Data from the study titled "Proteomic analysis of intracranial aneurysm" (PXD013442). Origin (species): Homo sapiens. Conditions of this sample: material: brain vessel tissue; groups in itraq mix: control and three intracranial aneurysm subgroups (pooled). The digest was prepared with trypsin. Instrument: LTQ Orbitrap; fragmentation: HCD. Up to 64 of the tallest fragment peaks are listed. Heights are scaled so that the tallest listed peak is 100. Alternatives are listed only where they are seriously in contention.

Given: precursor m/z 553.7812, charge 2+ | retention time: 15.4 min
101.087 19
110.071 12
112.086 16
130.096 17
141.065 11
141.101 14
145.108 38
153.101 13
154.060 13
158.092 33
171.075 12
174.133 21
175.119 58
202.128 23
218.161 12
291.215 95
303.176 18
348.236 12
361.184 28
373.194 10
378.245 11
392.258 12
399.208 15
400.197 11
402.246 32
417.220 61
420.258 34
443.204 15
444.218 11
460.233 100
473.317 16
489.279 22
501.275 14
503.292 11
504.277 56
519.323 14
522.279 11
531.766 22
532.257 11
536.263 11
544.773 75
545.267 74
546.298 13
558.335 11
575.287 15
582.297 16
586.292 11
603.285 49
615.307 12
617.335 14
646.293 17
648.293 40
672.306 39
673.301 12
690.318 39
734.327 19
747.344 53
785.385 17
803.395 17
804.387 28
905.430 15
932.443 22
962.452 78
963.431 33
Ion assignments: y_1 +R (175.119); y_4 +SLE (504.277); y_6 +NE[Carbamidomethyl] (804.387); y_7 +T (905.430); b_1 +[iTRAQ4plex]-G (202.128); b_2 +T (303.176); b_3 +N (417.220); b_4 +E[Carbamidomethyl] (603.285); b_5 +S (690.318); b_6 +L (803.395); b_7 +E (932.443); y_1-17 (158.092); y_7-18^2+ (444.218); b_3-18 (399.208); b_3-17 (400.197); b_5-18 (672.306); b_6-18 (785.385); a_1 (174.133); a_4 (575.287); p-18^2+ (544.773); p-17^2+ (545.267); imm. R-17 (112.086); intact tag (145.108)
Assignment: [iTRAQ4plex]-GTNE[Carbamidomethyl]SLER
Confidence: highly likely
Modifications: an iTRAQ 4-plex tag on the N-terminus and carbamidomethylation on E4 | Formula: C41[13C]3H75N14[15N]O18 | Mass error: -0.6 ppm | Matched intensity: 45% | Bonds covered: 7 of 7 | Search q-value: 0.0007 | Precursor neutral mass: 1105.548 Da | Order not fixed by the main ion series: none